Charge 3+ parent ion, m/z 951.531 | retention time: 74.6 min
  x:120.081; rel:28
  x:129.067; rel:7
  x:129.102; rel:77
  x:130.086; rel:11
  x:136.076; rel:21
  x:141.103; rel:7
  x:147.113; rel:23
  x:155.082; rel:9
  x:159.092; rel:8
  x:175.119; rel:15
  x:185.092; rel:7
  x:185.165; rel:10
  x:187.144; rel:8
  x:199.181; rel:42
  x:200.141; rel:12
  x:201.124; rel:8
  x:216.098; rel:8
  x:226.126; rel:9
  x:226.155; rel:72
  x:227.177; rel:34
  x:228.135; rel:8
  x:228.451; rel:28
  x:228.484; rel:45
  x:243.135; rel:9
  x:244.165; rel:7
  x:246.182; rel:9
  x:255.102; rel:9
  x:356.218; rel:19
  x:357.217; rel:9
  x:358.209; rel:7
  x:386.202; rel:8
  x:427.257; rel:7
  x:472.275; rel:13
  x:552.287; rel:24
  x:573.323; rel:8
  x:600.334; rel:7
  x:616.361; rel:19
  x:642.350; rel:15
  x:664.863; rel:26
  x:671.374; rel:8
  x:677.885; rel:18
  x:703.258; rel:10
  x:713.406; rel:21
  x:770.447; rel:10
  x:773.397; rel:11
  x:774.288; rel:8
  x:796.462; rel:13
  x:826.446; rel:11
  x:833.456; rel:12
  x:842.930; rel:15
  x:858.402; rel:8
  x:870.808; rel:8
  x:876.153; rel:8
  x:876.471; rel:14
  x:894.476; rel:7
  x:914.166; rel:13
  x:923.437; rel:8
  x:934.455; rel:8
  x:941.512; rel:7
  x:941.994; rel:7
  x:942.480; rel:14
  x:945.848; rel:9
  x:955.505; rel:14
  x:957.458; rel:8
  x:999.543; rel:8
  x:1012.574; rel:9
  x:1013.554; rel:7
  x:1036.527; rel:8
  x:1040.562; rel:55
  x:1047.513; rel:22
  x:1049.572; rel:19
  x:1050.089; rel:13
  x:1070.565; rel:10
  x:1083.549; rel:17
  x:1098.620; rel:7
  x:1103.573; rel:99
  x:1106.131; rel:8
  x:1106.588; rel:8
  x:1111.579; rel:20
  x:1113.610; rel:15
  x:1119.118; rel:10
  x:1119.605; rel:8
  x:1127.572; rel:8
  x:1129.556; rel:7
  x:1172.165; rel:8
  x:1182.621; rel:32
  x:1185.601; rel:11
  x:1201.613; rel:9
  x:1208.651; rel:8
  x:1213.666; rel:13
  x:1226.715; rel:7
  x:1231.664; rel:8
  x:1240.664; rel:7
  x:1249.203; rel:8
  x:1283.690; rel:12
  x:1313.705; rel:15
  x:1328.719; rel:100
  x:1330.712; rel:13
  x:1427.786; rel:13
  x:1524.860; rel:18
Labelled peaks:
1328.719: y(12)
1103.573: y(10)
129.102: y(1)-H2O
226.155: int. PK
1040.562: y(19)-H2O^2+
199.181: a(2)
227.177: b(2)
120.081: imm F
664.863: y(12)^2+
552.287: y(10)^2+
147.113: y(1)
713.406: b(13)^2+
356.218: b(3)
1049.572: y(19)^2+
616.361: y(5)
1524.860: b(14)
677.885: b(12)^2+
1313.705: y(24)^2+
1113.610: b(10)
642.350: b(6)
1213.666: y(22)^2+
472.275: int. LKET
1427.786: y(13)
200.141: int. QV-CO
130.086: y(1)-NH3
1119.118: b(21)^2+
155.082: int. PG
246.182: y(2)
1012.574: b(9)
357.217: y(3)-NH3
945.848: p-NH3^3+
243.135: y(4)-H2O^2+
1231.664: y(11)
216.098: int. SQ
228.135: int. QV
1106.131: y(20)^2+
1249.203: y(23)^2+
1226.715: b(11)
427.257: b(4)
1240.664: y(23)-NH3^2+
129.067: int. GA
Likeliest peptide: ILEASQLKETLQAVPKPGAFDLEQVK
Assignment confidence: 99%
Runners-up: none
Theoretical neutral mass: 2851.5695 Da; Explained intensity: 58%; Bond coverage: 16 of 25; Taxon: Homo sapiens; Neutral mass: 2851.571 Da

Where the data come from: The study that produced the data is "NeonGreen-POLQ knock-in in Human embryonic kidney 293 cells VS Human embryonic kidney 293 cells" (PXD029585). Species sampled: Homo sapiens. Pull-down of endogenously NeonGreen-tagged DNA polymerase theta (Polθ) from nuclear extracts of HEK-293T knock-in cells to identify its binding partners, compared with the same beads incubated in extracts of untagged parental HEK cells. The study addresses how Polθ repairs DNA double-strand breaks in mitosis and interacts with homologous recombination proteins; three independent experiments were analysed. Conditions of this sample: strain: HEK-293T; material: nuclear extract; extract: mNeonGreen-Trap immunoprecipitation. Proteolysis was carried out with trypsin. Instrument: Orbitrap Exploris 480, HCD.